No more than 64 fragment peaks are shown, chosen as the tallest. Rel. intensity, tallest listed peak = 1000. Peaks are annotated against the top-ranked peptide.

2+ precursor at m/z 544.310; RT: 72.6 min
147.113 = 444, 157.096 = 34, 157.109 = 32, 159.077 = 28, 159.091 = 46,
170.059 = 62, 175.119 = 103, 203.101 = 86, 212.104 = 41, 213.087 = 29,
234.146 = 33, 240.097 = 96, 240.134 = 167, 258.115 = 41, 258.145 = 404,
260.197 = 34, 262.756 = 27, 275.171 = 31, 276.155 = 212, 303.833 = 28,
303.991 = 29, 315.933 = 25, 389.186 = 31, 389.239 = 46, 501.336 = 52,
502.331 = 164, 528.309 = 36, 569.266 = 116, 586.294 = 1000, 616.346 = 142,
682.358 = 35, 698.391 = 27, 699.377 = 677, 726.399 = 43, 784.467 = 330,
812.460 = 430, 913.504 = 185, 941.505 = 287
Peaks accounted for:
y1	147.113
y2	276.155
y3	389.239
b5	586.294
b6	699.377
b7	812.460
b8	941.505
y2-H2O	258.145
y8-H2O	913.504
b5-NH3	569.266
a7	784.467
Candidate sequences: {"RNLSDLLEK": "99%"}
Formula: C46H82N14O16; Matched intensity: 73%; Backbone bonds with an ion: 4 of 8; Source protein: Protein O-glucosyltransferase 3 (POGLUT3, Q7Z4H8); Location: 418-426; Protein's organism: Homo sapiens; Order not fixed by the main ion series: R1-D5

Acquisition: In terms of species, the sample is from Homo sapiens. The study asks how loss of the E3 ubiquitin ligase TRAF7, mutated in meningioma, rewires the proteome of primary meningeal cells. These shotgun proteome runs likely compare TRAF7 knockdown (shTRAF7) with GFP control knockdown (shGFP), in triplicate. Recorded for this sample: material: primary meningeal cells; extract: tryptic digest, total proteome. Protease for the digest: trypsin. Run on Q Exactive HF.